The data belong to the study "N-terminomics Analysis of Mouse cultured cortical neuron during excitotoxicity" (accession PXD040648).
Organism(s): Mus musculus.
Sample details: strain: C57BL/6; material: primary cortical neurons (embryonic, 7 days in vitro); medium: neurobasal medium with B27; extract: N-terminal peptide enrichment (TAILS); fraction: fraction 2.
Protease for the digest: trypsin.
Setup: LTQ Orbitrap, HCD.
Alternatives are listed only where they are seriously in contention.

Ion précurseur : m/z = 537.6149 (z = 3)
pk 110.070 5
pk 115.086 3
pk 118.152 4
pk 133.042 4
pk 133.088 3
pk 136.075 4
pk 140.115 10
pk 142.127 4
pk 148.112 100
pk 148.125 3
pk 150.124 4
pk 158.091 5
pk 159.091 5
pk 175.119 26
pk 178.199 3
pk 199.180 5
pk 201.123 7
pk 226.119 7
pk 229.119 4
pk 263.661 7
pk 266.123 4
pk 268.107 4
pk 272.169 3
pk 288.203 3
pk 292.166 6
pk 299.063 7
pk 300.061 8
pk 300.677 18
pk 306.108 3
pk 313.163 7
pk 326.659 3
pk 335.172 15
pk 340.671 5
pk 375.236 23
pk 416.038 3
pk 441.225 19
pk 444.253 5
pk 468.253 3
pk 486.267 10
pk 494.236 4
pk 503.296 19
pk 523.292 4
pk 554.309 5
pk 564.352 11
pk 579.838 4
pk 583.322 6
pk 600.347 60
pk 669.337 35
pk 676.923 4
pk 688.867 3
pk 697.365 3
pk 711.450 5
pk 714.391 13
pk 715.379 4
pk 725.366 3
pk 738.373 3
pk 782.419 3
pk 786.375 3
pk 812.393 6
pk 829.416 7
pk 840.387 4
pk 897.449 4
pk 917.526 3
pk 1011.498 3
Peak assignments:
- 175.119: y1 +R
- 288.203: y2 +I
- 375.236: y3 +S
- 503.296: y4 +Q
- 600.347: y5 +P
- 300.677: y5(2+)
- 714.391: y6 +N
- 829.416: y7 +D
- 313.163: b2 +(me2)-FH
- 441.225: b3 +Q
- 554.309: b4 +L
- 669.337: b5 +D
- 335.172: b5(2+)
- 782.419: b6 +I
- 897.449: b7 +D
- 1011.498: b8 +N
- 158.091: y1-17
- 486.267: y4-17
- 583.322: y5-17
- 292.166: y5-17(2+)
- 697.365: y6-17
- 812.393: y7-17
- 326.659: b5-17(2+)
- 148.112: a1
- 201.123: SI internal
- 226.119: PQ internal
- 229.119: LD internal
- 266.123: HQ internal
- 494.236: HQLD internal
- 110.070: imm. H
Ranking:
* (me2)-FHQLDIDNPQSIR	90%
PTMs: dimethylation on the N-terminus | Monoisotopic mass: 1609.8213 Da | Mass error: +1.0 ppm | Source protein: Carbonyl reductase [NADPH] 1 (Cbr1, P48758) | Residues: 59-71 | Observed mass: 1609.823 Da | Order not fixed by the main ion series: F1-H2